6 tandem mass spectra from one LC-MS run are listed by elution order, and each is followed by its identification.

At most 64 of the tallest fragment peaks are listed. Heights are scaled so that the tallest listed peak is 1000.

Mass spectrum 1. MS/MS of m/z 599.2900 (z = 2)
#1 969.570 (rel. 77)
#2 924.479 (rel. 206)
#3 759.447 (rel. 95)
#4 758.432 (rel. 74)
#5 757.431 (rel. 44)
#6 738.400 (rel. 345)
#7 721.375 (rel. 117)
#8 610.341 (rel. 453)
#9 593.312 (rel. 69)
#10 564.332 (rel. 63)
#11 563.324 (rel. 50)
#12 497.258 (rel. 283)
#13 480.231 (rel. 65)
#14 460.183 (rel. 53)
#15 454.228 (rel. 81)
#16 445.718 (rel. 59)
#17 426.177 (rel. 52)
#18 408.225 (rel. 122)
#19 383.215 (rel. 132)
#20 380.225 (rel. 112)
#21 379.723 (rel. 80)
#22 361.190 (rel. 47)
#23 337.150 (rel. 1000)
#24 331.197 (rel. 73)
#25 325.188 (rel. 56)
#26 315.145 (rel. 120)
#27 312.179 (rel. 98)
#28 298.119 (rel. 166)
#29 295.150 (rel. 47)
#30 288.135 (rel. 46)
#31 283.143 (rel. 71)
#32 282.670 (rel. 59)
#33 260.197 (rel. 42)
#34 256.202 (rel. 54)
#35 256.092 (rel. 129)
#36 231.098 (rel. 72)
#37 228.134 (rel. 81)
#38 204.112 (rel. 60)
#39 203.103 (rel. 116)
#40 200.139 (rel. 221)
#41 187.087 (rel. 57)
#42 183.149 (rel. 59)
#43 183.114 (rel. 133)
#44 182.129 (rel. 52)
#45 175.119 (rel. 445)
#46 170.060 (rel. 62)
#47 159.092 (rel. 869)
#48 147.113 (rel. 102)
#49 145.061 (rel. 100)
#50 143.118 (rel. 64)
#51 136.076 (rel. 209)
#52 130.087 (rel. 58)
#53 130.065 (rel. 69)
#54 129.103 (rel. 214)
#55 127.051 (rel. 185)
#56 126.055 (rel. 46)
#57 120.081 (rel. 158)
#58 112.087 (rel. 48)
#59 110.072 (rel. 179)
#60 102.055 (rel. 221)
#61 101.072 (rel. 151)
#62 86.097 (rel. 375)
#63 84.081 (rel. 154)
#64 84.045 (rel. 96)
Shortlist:
1. (carb)-TEWQLNAHR (confident, 99%)
Error: -2.7 ppm
Protein match: Collagen alpha-1(XII) chain (COL12A1, Q99715)
Taxon: Homo sapiens
Ions assigned:
175.119 y1
312.179 y2
383.215 y3
497.258 y4
610.341 y5
738.400 y6
924.479 y7
145.061 b1
460.183 b3
295.150 y2-NH3
480.231 y4-NH3
593.312 y5-NH3
721.375 y6-NH3
361.190 y6-NH3^2
454.228 y7-NH3^2
256.092 b2-H2O
200.139 internal-LN-CO
228.134 internal-LN
315.145 internal-WQ
84.045 Imm-E-H2O
86.097 Imm-L/I
101.072 Imm-Q
102.055 Imm-E
110.072 Imm-H
112.087 Imm-R-NH3
159.092 Imm-W

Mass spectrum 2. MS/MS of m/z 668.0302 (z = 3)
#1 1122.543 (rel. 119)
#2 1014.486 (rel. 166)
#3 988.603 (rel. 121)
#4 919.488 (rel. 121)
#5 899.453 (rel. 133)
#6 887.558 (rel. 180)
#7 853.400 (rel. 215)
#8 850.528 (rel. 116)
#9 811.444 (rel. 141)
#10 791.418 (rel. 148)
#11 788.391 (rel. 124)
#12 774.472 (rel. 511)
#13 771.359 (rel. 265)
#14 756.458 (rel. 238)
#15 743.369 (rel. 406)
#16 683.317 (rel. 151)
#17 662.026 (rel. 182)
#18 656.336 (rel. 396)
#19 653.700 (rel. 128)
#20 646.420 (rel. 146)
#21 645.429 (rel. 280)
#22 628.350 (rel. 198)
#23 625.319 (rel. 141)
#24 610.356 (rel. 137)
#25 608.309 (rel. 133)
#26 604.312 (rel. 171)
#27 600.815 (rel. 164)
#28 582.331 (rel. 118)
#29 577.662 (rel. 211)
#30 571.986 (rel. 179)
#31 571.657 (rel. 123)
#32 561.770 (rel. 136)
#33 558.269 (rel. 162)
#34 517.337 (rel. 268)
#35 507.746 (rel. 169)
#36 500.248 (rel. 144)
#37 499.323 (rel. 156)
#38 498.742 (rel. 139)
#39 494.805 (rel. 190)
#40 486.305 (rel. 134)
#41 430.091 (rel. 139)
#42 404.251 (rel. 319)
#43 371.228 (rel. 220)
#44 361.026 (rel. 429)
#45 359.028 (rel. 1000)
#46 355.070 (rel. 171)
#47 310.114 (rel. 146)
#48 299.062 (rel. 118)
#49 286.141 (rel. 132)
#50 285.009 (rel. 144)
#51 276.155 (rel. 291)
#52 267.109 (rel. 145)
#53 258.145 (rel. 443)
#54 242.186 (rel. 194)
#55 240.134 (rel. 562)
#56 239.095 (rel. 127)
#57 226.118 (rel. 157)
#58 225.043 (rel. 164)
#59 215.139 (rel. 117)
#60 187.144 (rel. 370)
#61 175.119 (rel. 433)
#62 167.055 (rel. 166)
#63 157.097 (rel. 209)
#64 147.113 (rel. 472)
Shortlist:
1. (carb)-LDLRDDKDTIEKLKEK (confident, 99%)
Error: -2.7 ppm
Ions assigned:
147.113 y1
276.155 y2
404.251 y3
517.337 y4
645.429 y5
774.472 y6
887.558 y7
988.603 y8
494.805 y8^2
577.662 y14^3
157.097 b1
656.336 b5
771.359 b6
899.453 b7
1014.486 b8
507.746 b8^2
558.269 b9^2
258.145 y2-H2O
499.323 y4-H2O
756.458 y6-H2O
498.742 b8-H2O^2
919.488 b15-H2O^2
743.369 a6
662.026 prec-H2O^3
187.144 internal-TI-CO
215.139 internal-TI
242.186 internal-KL
371.228 internal-IEK
500.248 internal-DLRD

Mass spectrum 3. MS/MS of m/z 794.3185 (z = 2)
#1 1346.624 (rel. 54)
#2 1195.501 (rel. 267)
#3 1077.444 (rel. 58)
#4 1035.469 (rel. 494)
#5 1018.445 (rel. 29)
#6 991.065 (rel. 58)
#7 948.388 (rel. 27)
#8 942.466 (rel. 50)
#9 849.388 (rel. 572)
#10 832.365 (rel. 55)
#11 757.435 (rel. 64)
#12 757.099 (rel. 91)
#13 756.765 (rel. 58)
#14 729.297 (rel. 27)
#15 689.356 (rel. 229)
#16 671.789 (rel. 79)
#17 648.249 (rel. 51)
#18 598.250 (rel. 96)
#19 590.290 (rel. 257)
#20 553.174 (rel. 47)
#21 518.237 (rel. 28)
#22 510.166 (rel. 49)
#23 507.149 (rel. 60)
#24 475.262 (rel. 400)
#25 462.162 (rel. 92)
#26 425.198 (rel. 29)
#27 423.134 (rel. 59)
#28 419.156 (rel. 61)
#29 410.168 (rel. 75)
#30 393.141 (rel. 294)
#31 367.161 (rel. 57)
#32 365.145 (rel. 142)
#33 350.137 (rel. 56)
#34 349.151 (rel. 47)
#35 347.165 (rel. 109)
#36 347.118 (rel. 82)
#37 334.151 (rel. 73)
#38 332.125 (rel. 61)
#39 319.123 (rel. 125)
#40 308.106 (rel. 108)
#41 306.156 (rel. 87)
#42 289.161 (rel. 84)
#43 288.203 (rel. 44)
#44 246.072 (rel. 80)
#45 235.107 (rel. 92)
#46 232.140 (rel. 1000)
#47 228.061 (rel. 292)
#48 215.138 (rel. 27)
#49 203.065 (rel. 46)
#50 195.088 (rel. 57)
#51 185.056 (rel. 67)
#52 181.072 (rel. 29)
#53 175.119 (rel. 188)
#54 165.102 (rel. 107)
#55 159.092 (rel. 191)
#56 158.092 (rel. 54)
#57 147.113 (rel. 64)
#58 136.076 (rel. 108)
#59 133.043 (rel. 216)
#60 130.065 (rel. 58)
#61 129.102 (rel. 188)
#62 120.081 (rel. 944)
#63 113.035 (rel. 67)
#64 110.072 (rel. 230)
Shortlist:
1. (carb)-SDFC(cam)WC(cam)VDKDGR (confident, 99%)
Error: -1.1 ppm
Protein match: Nidogen-2 (NID2, Q14112)
Taxon: Homo sapiens
Ions assigned:
175.119 y1
232.140 y2
347.165 y3
475.262 y4
590.290 y5
689.356 y6
849.388 y7
425.198 y7^2
1035.469 y8
518.237 y8^2
1195.501 y9
598.250 y9^2
671.789 y10^2
729.297 y11^2
246.072 b2
393.141 b3
553.174 b4
158.092 y1-NH3
832.365 y7-NH3
1018.445 y8-NH3
228.061 b2-H2O
365.145 a3
308.106 internal-FC(cam)
319.123 internal-C(cam)W-CO
347.118 internal-C(cam)W
423.134 internal-DFC(cam)
507.149 internal-C(cam)WC(cam)
120.081 Imm-F
133.043 Imm-C(cam)
159.092 Imm-W

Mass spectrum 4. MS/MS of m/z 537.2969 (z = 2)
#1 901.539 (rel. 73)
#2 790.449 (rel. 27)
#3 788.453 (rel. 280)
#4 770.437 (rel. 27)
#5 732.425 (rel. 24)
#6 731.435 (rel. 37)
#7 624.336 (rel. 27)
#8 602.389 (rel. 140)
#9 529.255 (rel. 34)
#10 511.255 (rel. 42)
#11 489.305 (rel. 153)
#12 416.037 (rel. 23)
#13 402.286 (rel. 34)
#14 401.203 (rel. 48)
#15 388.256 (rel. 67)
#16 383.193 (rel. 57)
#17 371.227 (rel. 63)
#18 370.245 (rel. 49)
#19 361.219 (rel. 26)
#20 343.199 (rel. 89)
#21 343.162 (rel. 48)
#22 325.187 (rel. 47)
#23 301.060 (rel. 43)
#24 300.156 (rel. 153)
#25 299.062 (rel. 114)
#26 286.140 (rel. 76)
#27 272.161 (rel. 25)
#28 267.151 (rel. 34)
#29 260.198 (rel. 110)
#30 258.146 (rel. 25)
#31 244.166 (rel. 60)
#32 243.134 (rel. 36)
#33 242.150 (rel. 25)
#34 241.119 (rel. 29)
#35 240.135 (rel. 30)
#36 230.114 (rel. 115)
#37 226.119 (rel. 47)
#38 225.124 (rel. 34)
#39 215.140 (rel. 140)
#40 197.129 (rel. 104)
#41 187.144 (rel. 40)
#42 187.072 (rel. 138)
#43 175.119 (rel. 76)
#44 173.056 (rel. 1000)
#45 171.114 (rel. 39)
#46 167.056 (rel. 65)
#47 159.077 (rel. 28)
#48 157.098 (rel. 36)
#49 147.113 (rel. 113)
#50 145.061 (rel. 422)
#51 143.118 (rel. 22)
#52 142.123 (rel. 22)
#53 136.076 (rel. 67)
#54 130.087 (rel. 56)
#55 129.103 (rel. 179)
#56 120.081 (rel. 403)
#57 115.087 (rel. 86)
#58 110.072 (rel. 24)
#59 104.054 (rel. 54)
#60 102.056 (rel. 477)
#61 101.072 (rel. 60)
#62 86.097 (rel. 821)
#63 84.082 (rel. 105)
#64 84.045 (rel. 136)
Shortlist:
1. (carb)-EIGELTQLK (confident, 99%)
Error: +2.6 ppm
Protein match: Ras suppressor protein 1 (RSU1, Q15404)
Taxon: Homo sapiens
Ions assigned:
147.113 y1
260.198 y2
388.256 y3
489.305 y4
602.389 y5
731.435 y6
788.453 y7
901.539 y8
173.056 b1
286.140 b2
343.162 b3
129.103 y1-H2O
130.087 y1-NH3
370.245 y3-H2O
371.227 y3-NH3
770.437 y7-H2O
145.061 a1
258.146 a2
143.118 internal-IG-CO
159.077 internal-GE-CO
171.114 internal-IG
187.072 internal-GE
187.144 internal-LT-CO
197.129 internal-LT-H2O
215.140 internal-LT
225.124 internal-EL-H2O
230.114 internal-TQ
242.150 internal-QL
243.134 internal-EL
300.156 internal-IGE
325.187 internal-LTQ-H2O
343.199 internal-LTQ
401.203 internal-GELT
84.045 Imm-E-H2O
84.082 Imm-K-NH3
86.097 Imm-L/I
101.072 Imm-Q
102.056 Imm-E

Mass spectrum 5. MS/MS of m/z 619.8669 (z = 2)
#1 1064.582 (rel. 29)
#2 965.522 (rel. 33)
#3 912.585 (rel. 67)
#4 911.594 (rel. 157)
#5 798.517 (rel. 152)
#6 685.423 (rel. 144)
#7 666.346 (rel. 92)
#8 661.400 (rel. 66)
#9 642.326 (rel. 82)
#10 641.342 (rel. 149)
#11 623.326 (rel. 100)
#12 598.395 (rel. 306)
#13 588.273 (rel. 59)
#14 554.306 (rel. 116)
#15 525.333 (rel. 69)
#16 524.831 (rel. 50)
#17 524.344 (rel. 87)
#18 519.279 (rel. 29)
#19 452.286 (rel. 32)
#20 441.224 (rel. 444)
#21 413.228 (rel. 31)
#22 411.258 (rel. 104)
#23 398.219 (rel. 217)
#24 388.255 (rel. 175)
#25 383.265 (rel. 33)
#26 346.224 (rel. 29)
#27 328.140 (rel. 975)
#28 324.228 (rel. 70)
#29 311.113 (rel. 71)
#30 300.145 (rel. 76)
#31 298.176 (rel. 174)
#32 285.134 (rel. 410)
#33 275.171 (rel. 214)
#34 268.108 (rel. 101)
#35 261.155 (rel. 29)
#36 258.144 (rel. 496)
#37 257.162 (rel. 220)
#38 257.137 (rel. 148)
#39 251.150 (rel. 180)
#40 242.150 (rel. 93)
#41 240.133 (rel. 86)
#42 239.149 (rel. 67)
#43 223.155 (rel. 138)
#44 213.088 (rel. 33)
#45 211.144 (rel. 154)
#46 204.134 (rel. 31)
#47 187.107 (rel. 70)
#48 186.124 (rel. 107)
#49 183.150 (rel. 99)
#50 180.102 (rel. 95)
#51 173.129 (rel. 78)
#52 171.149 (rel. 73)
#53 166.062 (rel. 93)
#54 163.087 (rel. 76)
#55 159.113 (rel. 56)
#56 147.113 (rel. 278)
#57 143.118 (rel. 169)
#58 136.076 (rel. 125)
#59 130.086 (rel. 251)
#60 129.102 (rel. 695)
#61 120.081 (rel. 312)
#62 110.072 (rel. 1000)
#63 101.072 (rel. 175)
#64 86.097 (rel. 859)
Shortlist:
1. (carb)-FHLISPLIQK (confident, 99%)
Error: +0.8 ppm
Protein match: Nardilysin (NRDC, O43847)
Taxon: Homo sapiens
Ions assigned:
147.113 y1
275.171 y2
388.255 y3
598.395 y5
685.423 y6
798.517 y7
911.594 y8
524.831 y9^2
328.140 b2
441.224 b3
554.306 b4
641.342 b5
129.102 y1-H2O
130.086 y1-NH3
257.162 y2-H2O
258.144 y2-NH3
623.326 b5-H2O
163.087 a1
300.145 a2
413.228 a3
183.150 internal-PL-CO
211.144 internal-PL
223.155 internal-HL-CO
242.150 internal-IQ
251.150 internal-HL
298.176 internal-ISP
324.228 internal-PLI
411.258 internal-LISP
452.286 internal-PLIQ
86.097 Imm-L/I
101.072 Imm-Q
110.072 Imm-H
120.081 Imm-F

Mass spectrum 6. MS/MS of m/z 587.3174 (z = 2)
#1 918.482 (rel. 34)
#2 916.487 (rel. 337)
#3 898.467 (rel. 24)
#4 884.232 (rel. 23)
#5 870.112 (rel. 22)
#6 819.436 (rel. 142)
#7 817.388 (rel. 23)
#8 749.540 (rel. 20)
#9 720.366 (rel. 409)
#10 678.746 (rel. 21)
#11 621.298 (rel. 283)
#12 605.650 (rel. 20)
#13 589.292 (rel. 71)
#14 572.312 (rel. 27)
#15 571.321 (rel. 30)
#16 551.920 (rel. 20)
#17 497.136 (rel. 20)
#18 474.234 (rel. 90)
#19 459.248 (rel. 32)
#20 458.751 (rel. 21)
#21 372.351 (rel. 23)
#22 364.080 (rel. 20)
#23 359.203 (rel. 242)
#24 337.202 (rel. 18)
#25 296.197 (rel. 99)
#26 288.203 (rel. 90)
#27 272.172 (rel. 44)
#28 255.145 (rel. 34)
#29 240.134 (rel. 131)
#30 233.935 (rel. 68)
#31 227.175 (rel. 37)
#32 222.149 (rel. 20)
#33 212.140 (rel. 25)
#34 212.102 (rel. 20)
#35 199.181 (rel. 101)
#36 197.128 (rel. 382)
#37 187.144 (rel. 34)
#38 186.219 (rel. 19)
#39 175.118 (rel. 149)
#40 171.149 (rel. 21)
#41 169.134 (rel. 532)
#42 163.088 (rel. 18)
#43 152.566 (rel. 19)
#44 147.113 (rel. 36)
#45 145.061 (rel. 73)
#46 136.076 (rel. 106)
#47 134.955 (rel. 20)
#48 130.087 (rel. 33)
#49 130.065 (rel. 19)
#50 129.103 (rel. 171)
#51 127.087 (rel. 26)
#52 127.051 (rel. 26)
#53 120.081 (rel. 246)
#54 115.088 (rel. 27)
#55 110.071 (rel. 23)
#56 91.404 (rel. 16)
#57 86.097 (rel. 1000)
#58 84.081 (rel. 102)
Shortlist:
1. (carb)-TLPVVFDSPR (confident, 99%)
Error: +1.1 ppm
Ions assigned:
175.118 y1
272.172 y2
359.203 y3
474.234 y4
621.298 y5
720.366 y6
819.436 y7
916.487 y8
458.751 y8^2
145.061 b1
255.145 y2-NH3
898.467 y8-H2O
240.134 b2-H2O
169.134 internal-PV-CO
197.128 internal-PV
296.197 internal-PVV
86.097 Imm-L/I
120.081 Imm-F

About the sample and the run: Taxon: Homo sapiens. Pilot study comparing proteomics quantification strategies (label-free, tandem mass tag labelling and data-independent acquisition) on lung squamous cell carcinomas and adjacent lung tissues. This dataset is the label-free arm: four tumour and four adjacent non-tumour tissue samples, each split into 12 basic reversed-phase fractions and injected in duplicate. Sample conditions: material: lung tissue; clinical group: lung squamous cell carcinoma tumor; method: label-free LC-MS/MS, Q Exactive, basic reversed-phase fractionation; fraction: bRPLC fraction 08. The digestion used trypsin. Fragmentation type: HCD.